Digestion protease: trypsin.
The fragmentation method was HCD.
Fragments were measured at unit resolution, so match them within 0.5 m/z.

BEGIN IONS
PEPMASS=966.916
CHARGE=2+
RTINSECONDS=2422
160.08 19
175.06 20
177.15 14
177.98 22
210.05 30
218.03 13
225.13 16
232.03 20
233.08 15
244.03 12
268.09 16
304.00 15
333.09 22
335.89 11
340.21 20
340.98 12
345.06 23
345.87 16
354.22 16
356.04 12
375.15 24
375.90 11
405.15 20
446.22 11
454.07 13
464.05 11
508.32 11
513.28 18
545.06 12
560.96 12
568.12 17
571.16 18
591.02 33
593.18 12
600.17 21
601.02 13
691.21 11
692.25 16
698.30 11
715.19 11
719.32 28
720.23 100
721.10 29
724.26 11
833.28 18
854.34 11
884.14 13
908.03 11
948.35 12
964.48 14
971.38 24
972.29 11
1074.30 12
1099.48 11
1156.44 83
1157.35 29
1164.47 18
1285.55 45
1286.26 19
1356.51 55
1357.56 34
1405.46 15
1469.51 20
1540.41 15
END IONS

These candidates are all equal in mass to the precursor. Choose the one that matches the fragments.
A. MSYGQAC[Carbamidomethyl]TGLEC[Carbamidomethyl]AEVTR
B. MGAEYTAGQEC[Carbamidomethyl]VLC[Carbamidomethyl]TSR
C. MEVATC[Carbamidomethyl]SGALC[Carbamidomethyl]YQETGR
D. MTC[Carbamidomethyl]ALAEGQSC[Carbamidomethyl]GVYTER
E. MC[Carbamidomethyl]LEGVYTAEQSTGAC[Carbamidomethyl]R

D, sequence MTC[Carbamidomethyl]ALAEGQSC[Carbamidomethyl]GVYTER.

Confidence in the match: 99%
Identified fragments: 1156.44 -> y(10); 1356.51 -> y(12); 1285.55 -> y(11); 1357.56 -> y(12) M+1; 1157.35 -> y(10) M+1; 375.15 -> b(3)-H2O; 971.38 -> y(8); 175.06 -> y(1); 1469.51 -> y(13); 405.15 -> y(3); 568.12 -> y(4); 304.00 -> y(2); 233.08 -> b(2); 972.29 -> y(8) M+1; 724.26 -> y(6); 464.05 -> b(4); 1099.48 -> y(9)